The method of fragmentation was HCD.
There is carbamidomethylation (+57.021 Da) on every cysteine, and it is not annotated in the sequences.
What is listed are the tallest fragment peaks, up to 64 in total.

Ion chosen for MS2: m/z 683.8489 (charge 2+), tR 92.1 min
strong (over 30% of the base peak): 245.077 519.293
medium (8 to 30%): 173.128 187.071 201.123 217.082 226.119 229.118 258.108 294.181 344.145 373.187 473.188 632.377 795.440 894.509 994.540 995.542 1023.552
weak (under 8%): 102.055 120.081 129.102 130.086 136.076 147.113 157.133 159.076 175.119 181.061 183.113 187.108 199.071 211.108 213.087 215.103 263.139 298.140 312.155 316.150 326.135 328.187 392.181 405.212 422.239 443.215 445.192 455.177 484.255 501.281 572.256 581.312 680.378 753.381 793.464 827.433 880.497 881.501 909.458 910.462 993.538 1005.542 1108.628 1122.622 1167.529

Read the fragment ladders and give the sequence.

The precursor has m/z 683.8489 and charge 2+, which gives a neutral mass of 1365.683 Da.

y ladder as read from the C-terminus, with water plus a proton (19.018) as the base:
y1 147.113: +128.095 = K
y2 294.181: +147.068 = F
y3 422.239: +128.058 = Q
y4 519.293: +97.054 = P
y5 632.377: +113.084 = L/I
y6 795.440: +163.063 = Y
y7 894.509: +99.069 = V
y8 1023.552: +129.043 = E
y9 1122.622: +99.070 = V
Going from the last y ion to the whole peptide (MH+): 244.07 = tentatively D + E, or M(+15.99) + P, order unknown

b ladder, starting at 1.007 for a proton, read from the N-terminus:
b2 245.077: +244.070 = tentatively D + E, or M(+15.99) + P, order unknown
b3 344.145: +99.068 = V
b4 473.188: +129.043 = E
b5 572.256: +99.068 = V

From these steps alone: [gap 244.070]VEVYLPQFK. Read L as L or I.

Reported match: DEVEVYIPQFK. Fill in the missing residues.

244.070: DE, 244.070 by calculation
The peptide's calculated mass is 1365.682 Da.

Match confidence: 99%
Annotated peaks: immonium E 102.06, immonium F 120.08, y1-H2O 129.10, y1-NH3 130.09, immonium Y 136.08, y1 147.11, internal EV-CO 201.12, internal EV-H2O 211.11, a2 217.08, internal PQ 226.12, internal EV 229.12, b2 245.08, internal VY 263.14, y2 294.18, a3 316.15, b3-H2O 326.14, internal VEV 328.19, b3 344.15, internal PQF 373.19, internal EVY 392.18, y3-NH3 405.21, y3 422.24, a4 445.19, b4-H2O 455.18, b4 473.19, y4-H2O 501.28, y4 519.29, b5 572.26, y5 632.38, y6 795.44, y7 894.51, y8-H2O 1005.54, y8 1023.55, y9 1122.62